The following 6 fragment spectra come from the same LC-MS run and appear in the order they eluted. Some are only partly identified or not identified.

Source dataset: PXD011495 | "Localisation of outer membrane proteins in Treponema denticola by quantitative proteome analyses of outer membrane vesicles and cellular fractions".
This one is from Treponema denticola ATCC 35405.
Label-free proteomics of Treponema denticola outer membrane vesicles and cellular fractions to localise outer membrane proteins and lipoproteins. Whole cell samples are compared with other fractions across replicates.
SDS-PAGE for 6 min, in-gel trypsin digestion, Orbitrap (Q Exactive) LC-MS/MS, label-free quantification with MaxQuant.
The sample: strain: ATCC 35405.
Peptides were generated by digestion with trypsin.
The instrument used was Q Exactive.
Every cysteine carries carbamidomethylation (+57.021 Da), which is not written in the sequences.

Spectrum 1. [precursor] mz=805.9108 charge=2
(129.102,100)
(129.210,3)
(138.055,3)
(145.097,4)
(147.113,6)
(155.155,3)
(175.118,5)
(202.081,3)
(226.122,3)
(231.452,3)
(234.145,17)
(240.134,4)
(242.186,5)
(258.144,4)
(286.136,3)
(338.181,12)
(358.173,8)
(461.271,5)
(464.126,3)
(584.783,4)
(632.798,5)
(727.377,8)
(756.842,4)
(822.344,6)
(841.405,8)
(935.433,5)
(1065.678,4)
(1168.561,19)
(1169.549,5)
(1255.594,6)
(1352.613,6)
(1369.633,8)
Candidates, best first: {"LKNSPSQEHENISK": "secure"}
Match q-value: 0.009
Order not shown by the fragments: L1-K2, P5-E8, H9-E10
Peak labels: y1 at 147.11 | y2 at 234.15 | y4 at 461.27 | y6 at 727.38 | y10 at 1168.56 | y10^2 at 584.78 | y11 at 1255.59 | y12 at 1369.63 | b2 at 242.19 | b11^2 at 632.80 | y1-18 at 129.10 | y12-17 at 1352.61

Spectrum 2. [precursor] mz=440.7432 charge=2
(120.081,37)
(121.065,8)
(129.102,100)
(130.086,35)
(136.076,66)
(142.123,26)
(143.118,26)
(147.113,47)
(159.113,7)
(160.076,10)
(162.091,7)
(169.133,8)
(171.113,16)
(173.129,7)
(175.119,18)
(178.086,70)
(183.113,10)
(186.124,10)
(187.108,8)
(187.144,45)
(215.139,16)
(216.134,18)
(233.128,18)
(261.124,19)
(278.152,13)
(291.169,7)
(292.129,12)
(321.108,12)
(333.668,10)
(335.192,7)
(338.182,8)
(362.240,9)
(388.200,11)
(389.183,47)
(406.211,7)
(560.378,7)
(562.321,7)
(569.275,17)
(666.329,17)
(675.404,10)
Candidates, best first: {"AVVFETSK": "outside chance"}
Peak labels: y1 at 147.11 | y3 at 335.19 | b2 at 171.11 | y1-18 at 129.10 | y1-17 at 130.09 | y2-18 at 216.13 | a2 at 143.12 | F immonium at 120.08

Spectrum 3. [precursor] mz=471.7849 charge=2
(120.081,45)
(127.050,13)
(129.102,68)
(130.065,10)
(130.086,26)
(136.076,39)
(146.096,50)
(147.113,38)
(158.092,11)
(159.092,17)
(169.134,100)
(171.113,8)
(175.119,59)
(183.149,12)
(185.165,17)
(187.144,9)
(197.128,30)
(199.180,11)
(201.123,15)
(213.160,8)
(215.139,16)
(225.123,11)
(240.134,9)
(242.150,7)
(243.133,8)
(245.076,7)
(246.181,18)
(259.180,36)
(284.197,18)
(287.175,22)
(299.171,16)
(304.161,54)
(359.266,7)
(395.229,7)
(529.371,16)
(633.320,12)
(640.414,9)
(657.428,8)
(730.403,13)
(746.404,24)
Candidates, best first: {"GDIQGLLVK": "probable"}
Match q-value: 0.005
Order not shown by the fragments: G1-I3, G5-L6
Peak labels: y1 at 147.11 | y2 at 246.18 | y3 at 359.27 | y5 at 529.37 | y6 at 657.43 | y1-18 at 129.10 | y1-17 at 130.09

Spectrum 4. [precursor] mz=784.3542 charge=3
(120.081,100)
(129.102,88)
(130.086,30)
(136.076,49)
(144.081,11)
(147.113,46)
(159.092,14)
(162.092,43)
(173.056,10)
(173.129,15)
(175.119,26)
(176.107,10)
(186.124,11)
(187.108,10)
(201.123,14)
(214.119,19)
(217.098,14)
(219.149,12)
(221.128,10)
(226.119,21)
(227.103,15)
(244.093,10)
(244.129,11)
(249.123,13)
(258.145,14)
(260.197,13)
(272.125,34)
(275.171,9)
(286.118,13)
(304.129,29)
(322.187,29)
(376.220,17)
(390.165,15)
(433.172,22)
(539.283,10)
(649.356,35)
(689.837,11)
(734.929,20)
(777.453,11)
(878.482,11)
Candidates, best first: unknown

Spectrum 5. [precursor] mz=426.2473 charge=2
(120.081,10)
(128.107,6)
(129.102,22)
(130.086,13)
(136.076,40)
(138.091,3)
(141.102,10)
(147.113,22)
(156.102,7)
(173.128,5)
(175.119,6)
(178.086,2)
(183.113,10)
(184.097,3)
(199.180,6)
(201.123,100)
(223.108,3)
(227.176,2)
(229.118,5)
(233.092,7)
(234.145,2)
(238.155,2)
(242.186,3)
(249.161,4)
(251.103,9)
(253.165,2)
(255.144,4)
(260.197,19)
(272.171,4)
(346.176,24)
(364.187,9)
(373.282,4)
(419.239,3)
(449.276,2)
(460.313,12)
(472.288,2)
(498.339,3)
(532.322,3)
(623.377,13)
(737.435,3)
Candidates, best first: {"DLYSLIK": "probable"}
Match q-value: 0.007
Order not shown by the fragments: D1-L2
Peak labels: y1 at 147.11 | y2 at 260.20 | y3 at 373.28 | y4 at 460.31 | y5 at 623.38 | b2 at 229.12 | y1-18 at 129.10 | y1-17 at 130.09 | y2-18 at 242.19 | a2 at 201.12 | a3 at 364.19 | internal LI-28 at 199.18 | internal YS-28 at 223.11 | internal LI at 227.18 | internal YS-18 at 233.09 | internal YS at 251.10 | Y immonium at 136.08

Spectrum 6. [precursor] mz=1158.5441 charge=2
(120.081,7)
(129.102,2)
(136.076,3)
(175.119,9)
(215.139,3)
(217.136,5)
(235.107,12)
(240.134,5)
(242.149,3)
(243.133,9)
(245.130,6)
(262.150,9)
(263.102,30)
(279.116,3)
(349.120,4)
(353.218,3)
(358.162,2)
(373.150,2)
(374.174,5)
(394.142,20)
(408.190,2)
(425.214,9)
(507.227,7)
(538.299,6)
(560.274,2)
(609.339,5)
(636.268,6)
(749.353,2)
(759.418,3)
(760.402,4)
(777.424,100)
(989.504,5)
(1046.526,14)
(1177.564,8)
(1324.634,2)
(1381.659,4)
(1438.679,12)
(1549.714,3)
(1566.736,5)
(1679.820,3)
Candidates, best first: no reliable match